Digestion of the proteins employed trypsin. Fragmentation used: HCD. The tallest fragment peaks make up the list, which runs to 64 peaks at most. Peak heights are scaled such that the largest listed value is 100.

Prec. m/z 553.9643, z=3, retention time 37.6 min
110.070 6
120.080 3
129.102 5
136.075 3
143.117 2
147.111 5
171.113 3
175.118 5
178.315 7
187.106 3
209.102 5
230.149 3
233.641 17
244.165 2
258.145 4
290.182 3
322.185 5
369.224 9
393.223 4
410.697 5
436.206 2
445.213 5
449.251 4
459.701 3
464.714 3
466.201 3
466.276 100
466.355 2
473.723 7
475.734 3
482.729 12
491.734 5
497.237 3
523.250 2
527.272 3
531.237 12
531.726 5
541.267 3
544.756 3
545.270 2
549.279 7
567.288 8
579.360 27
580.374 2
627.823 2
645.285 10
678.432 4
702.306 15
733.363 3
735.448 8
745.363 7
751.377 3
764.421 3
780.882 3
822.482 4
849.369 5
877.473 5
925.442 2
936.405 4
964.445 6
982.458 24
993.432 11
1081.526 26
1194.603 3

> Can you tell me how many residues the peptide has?
It contains 17 residues.

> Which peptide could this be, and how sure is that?
1) AHLASSPSSSGVLPPPR | very high

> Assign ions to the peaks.
175.118: y1+ | 369.224: y3+ | 466.276: y4+ | 233.641: y4++ | 579.360: y5+ | 290.182: y5++ | 678.432: y6+ | 735.448: y7+ | 822.482: y8+ | 209.102: b2+ | 322.185: b3+ | 393.223: b4+ | 567.288: b6+ | 751.377: b8+ | 925.442: b10+ | 982.458: b11+ | 491.734: b11++ | 1081.526: b12+ | 541.267: b12++ | 1194.603: b13+ | 449.251: y4-NH3+ | 549.279: b6-H2O+ | 733.363: b8-H2O+ | 410.697: b9-H2O++ | 964.445: b11-H2O+ | 482.729: b11-H2O++ | 110.070: immonium H

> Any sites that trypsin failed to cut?
Count: 0.